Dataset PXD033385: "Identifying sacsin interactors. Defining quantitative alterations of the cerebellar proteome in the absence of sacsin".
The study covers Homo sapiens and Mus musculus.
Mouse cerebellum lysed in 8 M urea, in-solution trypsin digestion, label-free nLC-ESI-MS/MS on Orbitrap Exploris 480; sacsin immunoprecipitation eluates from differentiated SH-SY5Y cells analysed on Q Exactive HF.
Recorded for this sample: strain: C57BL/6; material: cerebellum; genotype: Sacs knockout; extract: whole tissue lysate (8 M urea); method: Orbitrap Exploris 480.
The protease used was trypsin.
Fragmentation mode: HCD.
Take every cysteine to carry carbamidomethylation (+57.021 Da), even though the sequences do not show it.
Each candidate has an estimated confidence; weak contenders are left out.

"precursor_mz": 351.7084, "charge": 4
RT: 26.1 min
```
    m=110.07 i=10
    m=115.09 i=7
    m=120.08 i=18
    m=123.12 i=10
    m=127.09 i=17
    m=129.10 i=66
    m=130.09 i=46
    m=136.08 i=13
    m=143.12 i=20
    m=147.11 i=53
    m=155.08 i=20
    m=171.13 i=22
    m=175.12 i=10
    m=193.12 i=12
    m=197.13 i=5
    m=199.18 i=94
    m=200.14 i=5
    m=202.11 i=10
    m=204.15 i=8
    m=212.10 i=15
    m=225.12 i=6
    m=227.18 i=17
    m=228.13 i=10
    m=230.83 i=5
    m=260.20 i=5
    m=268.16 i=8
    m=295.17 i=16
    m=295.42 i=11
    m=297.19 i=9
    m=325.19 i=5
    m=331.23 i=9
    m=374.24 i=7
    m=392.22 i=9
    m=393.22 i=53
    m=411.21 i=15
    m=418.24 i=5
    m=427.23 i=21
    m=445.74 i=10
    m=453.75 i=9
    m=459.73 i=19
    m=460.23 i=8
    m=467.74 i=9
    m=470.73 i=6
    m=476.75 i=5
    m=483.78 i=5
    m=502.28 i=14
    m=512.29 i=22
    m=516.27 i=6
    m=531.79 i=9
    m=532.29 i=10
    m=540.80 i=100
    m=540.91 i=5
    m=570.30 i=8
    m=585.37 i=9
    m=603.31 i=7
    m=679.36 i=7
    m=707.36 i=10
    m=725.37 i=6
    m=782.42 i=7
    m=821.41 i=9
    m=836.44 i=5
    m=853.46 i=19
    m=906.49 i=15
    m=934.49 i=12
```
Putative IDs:
#1 IIPGGIADRHGGLK | 99%
Modifications: none; Chemical formula: C62H106N20O17; Calculated mass: 1402.8045 Da; Precursor error: +0.0 ppm; Matched intensity: 63%; Bond coverage: 9 of 13; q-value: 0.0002; Measured neutral mass: 1402.804 Da; Residues whose order the peaks leave open: D8-H10
Fragment ions: 147.11 (y(1)) | 260.20 (y(2)) | 374.24 (y(4)) | 782.42 (y(7)) | 853.46 (y(8)) | 427.23 (y(8)++) | 483.78 (y(9)++) | 512.29 (y(10)++) | 540.80 (y(11)++) | 393.22 (y(12)+++) | 295.17 (y(12)++++) | 227.18 (b(2)) | 129.10 (y(1)-H2O) | 130.09 (y(1)-NH3) | 836.44 (y(8)-NH3) | 531.79 (y(11)-H2O++) | 532.29 (y(11)-NH3++) | 199.18 (a(2)) | 127.09 (int(PG-CO)) | 155.08 (int(PG)) | 212.10 (int(PGG)) | 228.13 (int(GGI)) | 325.19 (int(IPGG)) | 110.07 (imm. H) | 295.42 (y(12)++++ M+1)